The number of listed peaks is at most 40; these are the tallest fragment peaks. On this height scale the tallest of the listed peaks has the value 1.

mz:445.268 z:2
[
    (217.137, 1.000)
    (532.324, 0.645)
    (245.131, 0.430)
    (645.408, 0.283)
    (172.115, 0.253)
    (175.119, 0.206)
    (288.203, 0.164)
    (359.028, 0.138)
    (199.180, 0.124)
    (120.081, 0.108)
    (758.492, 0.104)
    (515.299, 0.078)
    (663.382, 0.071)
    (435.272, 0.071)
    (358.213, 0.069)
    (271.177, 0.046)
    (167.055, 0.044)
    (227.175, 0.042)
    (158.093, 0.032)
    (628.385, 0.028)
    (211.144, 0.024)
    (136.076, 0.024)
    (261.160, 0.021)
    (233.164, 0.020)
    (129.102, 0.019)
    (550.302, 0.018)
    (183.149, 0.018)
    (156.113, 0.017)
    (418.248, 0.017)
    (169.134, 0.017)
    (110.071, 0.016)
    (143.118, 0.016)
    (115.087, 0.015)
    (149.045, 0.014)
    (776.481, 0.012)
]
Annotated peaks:
175.119	y1 +R
288.203	y2 +L
435.272	y3 +F
532.324	y4 +P
645.408	y5 +L
758.492	y6 +L
245.131	b2 +ML
358.213	b3 +L
158.093	y1-NH3
271.177	y2-NH3
418.248	y3-NH3
515.299	y4-NH3
628.385	y5-NH3
217.137	a2
183.149	internal LP-CO
199.180	internal LL-CO
211.144	internal LP
227.175	internal LL
233.164	internal FL-CO
261.160	internal FL
120.081	imm F
Sequences that fit:
* MLLPFLR	0.99
Observed mass: 888.521 Da | Residues the ladder does not order: none

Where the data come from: The peptides result from digestion with trypsin. MS used: Q Exactive.